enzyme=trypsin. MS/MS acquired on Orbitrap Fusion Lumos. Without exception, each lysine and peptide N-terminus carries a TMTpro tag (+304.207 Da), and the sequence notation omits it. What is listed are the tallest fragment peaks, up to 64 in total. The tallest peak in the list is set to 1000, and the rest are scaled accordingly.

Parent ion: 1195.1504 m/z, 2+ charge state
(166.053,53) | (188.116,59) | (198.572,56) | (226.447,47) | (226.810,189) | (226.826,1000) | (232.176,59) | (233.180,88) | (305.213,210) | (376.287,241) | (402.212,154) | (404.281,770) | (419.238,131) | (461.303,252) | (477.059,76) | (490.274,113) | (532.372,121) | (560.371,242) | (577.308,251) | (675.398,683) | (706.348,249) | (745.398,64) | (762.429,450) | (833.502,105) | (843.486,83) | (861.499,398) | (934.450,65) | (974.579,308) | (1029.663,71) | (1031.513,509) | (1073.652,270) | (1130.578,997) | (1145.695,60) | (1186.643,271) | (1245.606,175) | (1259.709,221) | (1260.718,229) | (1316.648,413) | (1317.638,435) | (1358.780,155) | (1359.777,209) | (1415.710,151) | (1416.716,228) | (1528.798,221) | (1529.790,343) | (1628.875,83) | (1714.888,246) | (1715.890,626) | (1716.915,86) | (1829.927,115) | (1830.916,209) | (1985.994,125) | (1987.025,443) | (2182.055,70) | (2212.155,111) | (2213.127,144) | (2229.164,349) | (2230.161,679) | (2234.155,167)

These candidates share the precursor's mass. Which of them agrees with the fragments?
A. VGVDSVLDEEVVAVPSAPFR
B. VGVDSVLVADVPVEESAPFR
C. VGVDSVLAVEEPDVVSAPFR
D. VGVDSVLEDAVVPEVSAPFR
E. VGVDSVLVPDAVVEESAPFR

Answer: B
The matched b and y ions number 15 for A, 24 for B, 16 for C, 15 for D and 19 for E.

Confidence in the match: very high, 99%
Labelled peaks:
1130.578,y10
404.281,b1
675.398,b4
1031.513,y9
762.429,b5
1316.648,y12
861.499,b6
1529.790,y14 M+1
974.579,b7
1186.643,prec-NH3 2+
1073.652,b8
461.303,b2
577.308,y5
706.348,y6
1714.888,y16
560.371,b3
376.287,a1
1260.718,b10 M+1
1416.716,y13 M+1
1528.798,y14
1259.709,b10
305.213,cleaved tag
1359.777,b11 M+1
1830.916,y17 M+1
1245.606,y11
1358.780,b11
402.212,y3-NH3
1415.710,y13
419.238,y3
1985.994,y19
532.372,a3
1829.927,y17
490.274,y4
833.502,a6
843.486,b6-H2O
934.450,y8